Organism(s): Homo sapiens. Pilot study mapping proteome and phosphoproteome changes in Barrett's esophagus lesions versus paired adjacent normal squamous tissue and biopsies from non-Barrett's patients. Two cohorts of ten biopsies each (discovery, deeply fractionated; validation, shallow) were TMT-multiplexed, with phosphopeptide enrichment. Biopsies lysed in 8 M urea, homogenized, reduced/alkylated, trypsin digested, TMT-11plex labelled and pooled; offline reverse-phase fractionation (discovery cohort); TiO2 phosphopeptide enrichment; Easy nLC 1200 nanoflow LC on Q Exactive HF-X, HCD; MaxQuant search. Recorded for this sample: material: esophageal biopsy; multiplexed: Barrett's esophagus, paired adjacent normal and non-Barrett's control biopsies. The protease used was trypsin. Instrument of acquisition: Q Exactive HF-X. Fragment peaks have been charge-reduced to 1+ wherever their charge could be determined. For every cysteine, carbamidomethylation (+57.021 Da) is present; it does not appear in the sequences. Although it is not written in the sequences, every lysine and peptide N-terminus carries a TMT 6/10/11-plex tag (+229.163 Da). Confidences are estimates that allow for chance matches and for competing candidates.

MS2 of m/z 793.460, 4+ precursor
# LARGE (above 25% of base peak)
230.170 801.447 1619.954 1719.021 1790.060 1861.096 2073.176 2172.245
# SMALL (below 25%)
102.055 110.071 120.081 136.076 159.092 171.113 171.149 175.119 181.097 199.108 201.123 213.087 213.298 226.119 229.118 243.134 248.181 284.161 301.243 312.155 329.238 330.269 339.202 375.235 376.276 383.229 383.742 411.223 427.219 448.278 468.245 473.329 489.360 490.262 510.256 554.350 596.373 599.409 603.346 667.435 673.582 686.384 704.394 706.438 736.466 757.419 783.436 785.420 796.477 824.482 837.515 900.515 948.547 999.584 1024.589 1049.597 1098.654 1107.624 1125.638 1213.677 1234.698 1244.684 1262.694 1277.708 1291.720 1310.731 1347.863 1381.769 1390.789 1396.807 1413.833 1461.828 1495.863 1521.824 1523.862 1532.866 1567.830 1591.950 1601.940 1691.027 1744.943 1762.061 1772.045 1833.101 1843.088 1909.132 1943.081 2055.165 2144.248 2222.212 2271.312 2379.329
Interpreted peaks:
801.447	y7
2073.176	b15
1861.096	b13
1790.060	b12
1619.954	b10
1719.021	b11
2172.245	b16
230.170	tag ion
329.238	b1
900.515	y8
375.235	y3
704.394	y6
554.350	b3
1591.950	a10
110.071	immonium H
2144.248	a16
2271.312	b17
175.119	y1
667.435	b4
1310.731	y12
999.584	y9
301.243	a1
312.155	int. PDV
603.346	y5
1024.589	b7
213.087	int. PD
796.477	b5
490.262	y4
1098.654	y10
1125.638	b8
1691.027	a11
199.108	int. PT
411.223	int. PDVV
1262.694	b9
427.219	int. PTLD
2055.165	b15-H2O
226.119	int. PQ
171.113	int. VA
1772.045	b12-H2O
783.436	y7-H2O
1843.088	b13-H2O
1833.101	a13
1601.940	b10-H2O
102.055	immonium E
1234.698	a9
1909.132	y16
1381.769	y13
1762.061	a12
1213.677	y11
468.245	int. PQIE
1107.624	b8-H2O
596.373	int. THK
1244.684	b9-H2O
229.118	int. EV
599.409	int. KVAA
181.097	int. PT-H2O
201.123	int. TV
686.384	y6-H2O
339.202	int. PQI
243.134	int. IE
Best match: VPQIEVETHKVAAPDVVVPTLDTVR
Probability: 99%
Runners-up: none in contention
Modified residues: only the fixed ones
Calculated monoisotopic mass: 3169.8116 Da
Share of listed intensity explained: 87%
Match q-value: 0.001
Source protein: Cytoplasmic dynein 1 heavy chain 1 (DYNC1H1, Q14204)
Protein positions: 2552-2576